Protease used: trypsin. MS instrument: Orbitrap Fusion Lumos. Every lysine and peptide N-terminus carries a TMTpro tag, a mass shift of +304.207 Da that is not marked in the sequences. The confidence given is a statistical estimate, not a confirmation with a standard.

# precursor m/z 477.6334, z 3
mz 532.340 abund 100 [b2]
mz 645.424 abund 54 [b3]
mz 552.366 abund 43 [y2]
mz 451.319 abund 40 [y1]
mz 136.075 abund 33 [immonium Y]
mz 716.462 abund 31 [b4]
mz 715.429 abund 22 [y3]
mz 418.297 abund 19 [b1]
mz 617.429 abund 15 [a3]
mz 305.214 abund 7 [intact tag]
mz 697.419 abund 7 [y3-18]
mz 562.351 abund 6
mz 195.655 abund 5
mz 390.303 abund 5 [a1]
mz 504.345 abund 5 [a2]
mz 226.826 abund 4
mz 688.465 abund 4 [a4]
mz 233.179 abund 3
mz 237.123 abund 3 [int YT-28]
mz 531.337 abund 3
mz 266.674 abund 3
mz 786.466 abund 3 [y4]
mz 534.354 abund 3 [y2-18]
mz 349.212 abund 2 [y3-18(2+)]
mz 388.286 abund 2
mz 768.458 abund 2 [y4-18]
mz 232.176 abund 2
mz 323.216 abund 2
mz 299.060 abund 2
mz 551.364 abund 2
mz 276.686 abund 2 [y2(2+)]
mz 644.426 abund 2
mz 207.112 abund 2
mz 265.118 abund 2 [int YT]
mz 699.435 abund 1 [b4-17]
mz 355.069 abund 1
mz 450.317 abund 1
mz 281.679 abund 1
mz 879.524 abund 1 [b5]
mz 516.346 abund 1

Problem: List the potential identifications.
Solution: INLAYTK, confident, 99%

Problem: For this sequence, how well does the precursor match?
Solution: Compared with the calculated m/z (477.6336), the error amounts to -0.4 ppm.